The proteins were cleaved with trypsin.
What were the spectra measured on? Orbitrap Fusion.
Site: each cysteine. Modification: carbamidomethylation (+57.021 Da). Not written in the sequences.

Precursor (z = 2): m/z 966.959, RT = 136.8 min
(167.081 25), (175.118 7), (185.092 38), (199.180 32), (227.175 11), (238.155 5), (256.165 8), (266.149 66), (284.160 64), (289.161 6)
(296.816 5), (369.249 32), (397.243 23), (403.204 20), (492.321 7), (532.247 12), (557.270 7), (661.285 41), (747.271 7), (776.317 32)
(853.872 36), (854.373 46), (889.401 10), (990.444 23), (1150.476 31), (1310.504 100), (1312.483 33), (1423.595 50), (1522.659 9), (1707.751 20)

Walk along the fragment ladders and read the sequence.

From precursor m/z 966.959 and charge 2+, the neutral mass comes to 1931.903 Da.

y-ion ladder, read starting at the C-terminus, from H2O plus a proton (19.018):
y1 175.118: +156.100 = R
y2 289.161: +114.043 = N
y3 403.204: +114.043 = N
y4 532.247: +129.043 = E
y5 661.285: +129.038 = E
y6 776.317: +115.032 = D
y7 889.401: +113.084 = L/I
y8 990.444: +101.043 = T
y9 1150.476: +160.032 = C(+57.02)
y10 1310.504: +160.028 = C(+57.02)
y11 1423.595: +113.091 = L/I
y12 1522.659: +99.064 = V
MH+ minus the last y ion: 410.25 = a stretch of undetermined residues

Putting the steps together: {410.25}VLCCTLDEENNR. This is not a full sequence. L = Leu or Ile.

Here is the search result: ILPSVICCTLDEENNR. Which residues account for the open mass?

410.25 = ILPS (calculated 410.253)
Total: 1931.908 Da calculated, 1931.903 Da from the precursor.

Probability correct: 0.99
Ions assigned:
int PS-H2O: 167.08
y1: 175.12
int PS: 185.09
a2: 199.18
b2: 227.18
int PSV-H2O: 266.15
int PSV: 284.16
y2: 289.16
int LPSV: 397.24
y3: 403.20
b5-H2O: 492.32
y4: 532.25
int PSVIC: 557.27
y5: 661.29
y6: 776.32
y14++: 853.87
y14++ isotope: 854.37
y7: 889.40
y8: 990.44
y9: 1150.48
y10: 1310.50
y11: 1423.60
y12: 1522.66